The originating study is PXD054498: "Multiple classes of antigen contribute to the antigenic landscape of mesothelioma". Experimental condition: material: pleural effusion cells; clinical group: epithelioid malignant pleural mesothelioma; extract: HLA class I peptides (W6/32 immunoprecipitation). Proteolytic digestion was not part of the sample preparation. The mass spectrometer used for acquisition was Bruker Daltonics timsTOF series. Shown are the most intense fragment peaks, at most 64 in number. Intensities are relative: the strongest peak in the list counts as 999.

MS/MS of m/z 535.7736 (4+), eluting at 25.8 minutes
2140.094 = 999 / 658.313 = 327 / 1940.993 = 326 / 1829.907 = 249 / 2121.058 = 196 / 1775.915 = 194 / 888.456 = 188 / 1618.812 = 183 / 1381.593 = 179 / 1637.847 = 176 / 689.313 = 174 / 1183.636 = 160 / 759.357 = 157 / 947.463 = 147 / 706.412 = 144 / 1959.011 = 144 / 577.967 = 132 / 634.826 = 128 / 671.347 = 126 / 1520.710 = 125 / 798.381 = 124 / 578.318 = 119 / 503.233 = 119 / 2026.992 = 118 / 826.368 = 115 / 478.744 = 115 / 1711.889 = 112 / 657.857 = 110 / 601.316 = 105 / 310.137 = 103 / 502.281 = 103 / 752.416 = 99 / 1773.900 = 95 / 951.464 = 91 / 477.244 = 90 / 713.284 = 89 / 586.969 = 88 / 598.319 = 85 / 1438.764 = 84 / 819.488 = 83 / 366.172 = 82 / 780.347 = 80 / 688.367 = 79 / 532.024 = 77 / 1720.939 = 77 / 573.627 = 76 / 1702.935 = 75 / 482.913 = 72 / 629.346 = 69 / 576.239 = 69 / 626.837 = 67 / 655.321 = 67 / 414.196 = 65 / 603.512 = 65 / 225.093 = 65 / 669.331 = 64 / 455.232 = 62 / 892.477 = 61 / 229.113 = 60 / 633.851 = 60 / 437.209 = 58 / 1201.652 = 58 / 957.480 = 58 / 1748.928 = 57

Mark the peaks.
310.137 is y_2 +QY, 658.313 is y_5 +YGK, 759.357 is y_6 +T, 601.316 is y_9²⁺ +WKK, 657.857 is y_10²⁺ +L, 1637.847 is y_12 +WH, 478.744 is y_14⁴⁺ +HH, 2026.992 is y_15 +D, 229.113 is b_2 +LD, 366.172 is b_3 +H, 503.233 is b_4 +H, 689.313 is b_5 +W, 826.368 is b_6 +H, 1959.011 is b_15, 477.244 is y_4-H2O, 1940.993 is b_15-H2O, 798.381 is a_6, 2140.094 is prec

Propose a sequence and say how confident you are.
1) LDHHWHLWKKTYGKQY, 0.99